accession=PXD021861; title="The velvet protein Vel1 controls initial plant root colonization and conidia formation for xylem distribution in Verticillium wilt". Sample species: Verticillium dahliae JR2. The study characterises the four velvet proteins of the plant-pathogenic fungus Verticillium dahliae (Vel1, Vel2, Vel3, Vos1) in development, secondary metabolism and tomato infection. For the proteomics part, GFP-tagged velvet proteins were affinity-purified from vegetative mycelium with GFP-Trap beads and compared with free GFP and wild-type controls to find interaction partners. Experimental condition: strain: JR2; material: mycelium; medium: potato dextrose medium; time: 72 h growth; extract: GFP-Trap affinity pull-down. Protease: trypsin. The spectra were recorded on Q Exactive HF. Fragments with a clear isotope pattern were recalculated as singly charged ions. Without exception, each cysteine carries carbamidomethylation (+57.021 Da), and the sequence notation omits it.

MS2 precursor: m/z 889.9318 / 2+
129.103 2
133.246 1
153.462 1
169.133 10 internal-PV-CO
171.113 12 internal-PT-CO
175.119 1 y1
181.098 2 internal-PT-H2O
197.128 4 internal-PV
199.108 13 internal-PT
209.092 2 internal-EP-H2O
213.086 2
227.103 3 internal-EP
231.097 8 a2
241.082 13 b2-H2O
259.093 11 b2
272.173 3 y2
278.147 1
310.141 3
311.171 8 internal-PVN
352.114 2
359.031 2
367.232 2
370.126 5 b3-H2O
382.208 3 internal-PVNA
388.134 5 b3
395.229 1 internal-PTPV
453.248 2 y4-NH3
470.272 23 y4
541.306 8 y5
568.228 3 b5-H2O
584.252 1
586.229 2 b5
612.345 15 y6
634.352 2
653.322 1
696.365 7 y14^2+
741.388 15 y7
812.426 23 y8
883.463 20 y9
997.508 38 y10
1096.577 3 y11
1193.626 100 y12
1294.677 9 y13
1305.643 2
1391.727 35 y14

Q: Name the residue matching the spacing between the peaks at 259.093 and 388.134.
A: Difference 129.041, in line with glutamate (E) (residue mass 129.043).

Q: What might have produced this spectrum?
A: EEEPTPVNAAEAAPTPR
Assignment confidence: 99%

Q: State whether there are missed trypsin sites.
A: No.

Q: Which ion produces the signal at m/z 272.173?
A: m/z 272.173 is due to y2, that is, the last 2 residues (PR), charge 1+.

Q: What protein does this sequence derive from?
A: BHLH domain-containing protein (VDGE_03292, A0A444RY44), residues 521 to 537 (other genes whose proteins hold it: 1).